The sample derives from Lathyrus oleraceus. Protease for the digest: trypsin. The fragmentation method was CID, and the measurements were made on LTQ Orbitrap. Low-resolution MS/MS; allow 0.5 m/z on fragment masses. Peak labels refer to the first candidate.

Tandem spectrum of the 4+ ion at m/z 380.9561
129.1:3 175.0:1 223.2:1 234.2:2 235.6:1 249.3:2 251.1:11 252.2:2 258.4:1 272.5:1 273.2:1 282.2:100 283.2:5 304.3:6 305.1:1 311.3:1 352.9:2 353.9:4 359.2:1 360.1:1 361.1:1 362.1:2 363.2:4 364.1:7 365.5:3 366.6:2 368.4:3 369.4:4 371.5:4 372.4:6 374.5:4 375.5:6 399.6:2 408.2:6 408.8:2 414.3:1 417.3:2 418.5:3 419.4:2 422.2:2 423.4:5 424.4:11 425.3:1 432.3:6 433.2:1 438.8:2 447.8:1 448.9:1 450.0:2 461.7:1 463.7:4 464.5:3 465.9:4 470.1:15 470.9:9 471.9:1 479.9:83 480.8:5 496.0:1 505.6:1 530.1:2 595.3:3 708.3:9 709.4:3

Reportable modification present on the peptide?
None.

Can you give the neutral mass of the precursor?
Multiplying (m/z − 1.00728) by 4 gives a neutral mass of 1519.795 Da.

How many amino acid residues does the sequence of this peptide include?
12 residues.

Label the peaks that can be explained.
y2 +ER at 304.3, y3 +K at 432.3, y6++ +HDM at 408.2, y7++ +D at 465.9, y10+++ +IVK at 424.4, y11+++ +H at 470.1, b2 +IH at 251.1, b7++ at 422.2, b8++ +D at 479.9, b7+++ or y4++ at 282.2, y3 isotope at 433.2

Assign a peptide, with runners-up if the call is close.
IHIVKDHDMKER (99%)